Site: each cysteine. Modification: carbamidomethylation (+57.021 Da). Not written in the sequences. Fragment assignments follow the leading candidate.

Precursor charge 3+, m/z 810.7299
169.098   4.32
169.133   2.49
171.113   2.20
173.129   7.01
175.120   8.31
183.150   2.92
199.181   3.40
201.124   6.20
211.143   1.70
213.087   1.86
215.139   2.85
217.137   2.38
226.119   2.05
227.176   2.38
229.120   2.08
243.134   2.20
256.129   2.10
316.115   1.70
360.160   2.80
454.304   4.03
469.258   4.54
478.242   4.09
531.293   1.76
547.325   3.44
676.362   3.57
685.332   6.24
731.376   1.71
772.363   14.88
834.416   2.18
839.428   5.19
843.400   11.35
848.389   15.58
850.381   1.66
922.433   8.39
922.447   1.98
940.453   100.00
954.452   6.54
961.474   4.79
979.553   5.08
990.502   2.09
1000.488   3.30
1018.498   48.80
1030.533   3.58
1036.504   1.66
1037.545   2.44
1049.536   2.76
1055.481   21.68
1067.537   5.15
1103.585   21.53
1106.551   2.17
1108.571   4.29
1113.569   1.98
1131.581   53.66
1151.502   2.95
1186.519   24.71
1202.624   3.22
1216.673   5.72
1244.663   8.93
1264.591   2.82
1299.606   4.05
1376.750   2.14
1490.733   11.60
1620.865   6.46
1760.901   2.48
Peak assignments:
int PA	169.098
int IG	171.113
y1	175.120
int LI-CO	199.181
int DI-CO	201.124
int DP	213.087
int LI	227.176
int DI	229.120
int PGT	256.129
int IMD	360.160
y3	469.258
b4	478.242
y5	685.332
y6	772.363
y7	843.400
b8	848.389
y8-H2O	922.447
y8	940.453
b9	961.474
a10	990.502
b10-H2O	1000.488
b10	1018.498
y9	1055.481
a11	1103.585
b11-H2O	1113.569
b11	1131.581
y10	1186.519
a12	1216.673
b12	1244.663
y11	1299.606
b14	1490.733
Interpretation: TGYRPGTDIGLIMDPASSEFFR (near certain)
PTMs: none
Molecular formula: C108H164N28O34S
Monoisotopic mass: 2429.1685 Da
Intensity explained: 79%
Bonds covered: 13 of 21
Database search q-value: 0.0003
Protein: Enolase (eno1, A0ABY3YS50)
Precursor neutral mass: 2429.168 Da
Residues whose order the peaks leave open: T1-R4, P5-D8, S18-E19

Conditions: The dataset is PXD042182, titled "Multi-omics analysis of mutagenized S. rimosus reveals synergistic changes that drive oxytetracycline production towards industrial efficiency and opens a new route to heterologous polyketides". Organism of origin: Streptomyces rimosus subsp. rimosus. Sample details: material: cells. Digestion was done with trypsin. The data come from Q Exactive HF. Fragments with a clear isotope pattern were recalculated as singly charged ions.